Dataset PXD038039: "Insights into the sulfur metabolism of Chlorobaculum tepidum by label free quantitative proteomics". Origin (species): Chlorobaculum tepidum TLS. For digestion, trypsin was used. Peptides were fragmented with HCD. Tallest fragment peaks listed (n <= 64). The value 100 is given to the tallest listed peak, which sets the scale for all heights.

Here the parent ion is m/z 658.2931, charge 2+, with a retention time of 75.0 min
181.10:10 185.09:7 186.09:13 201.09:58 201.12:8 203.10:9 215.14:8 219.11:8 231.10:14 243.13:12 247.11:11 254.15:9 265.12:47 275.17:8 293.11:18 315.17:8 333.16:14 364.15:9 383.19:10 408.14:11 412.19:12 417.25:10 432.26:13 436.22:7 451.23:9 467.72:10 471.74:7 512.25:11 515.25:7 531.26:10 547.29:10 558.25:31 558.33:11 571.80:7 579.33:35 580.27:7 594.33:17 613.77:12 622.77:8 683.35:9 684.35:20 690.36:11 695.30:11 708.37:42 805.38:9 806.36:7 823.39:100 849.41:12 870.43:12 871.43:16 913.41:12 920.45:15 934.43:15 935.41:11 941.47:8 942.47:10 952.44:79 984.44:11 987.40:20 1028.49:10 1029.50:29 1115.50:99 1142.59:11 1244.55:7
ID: AEYEDEFREK, almost certain, 99%
Elemental formula: C57H82N14O22
Error: -0.9 ppm
Share of listed intensity explained: 57%
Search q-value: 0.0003
Measured neutral mass: 1314.572 Da
Termini: one end was not made by the enzyme
Marked peaks: [(432.26, "y3"), (579.33, "y4"), (708.37, "y5"), (823.39, "y6"), (952.44, "y7"), (1115.50, "y8"), (558.25, "y8^2"), (1244.55, "y9"), (622.77, "y9^2"), (201.09, "b2"), (364.15, "b3"), (690.36, "y5-H2O"), (805.38, "y6-H2O"), (806.36, "y6-NH3"), (934.43, "y7-H2O"), (935.41, "y7-NH3"), (467.72, "y7-H2O^2"), (613.77, "y9-H2O^2"), (265.12, "EY-CO internal"), (293.11, "EY internal"), (408.14, "YED internal")]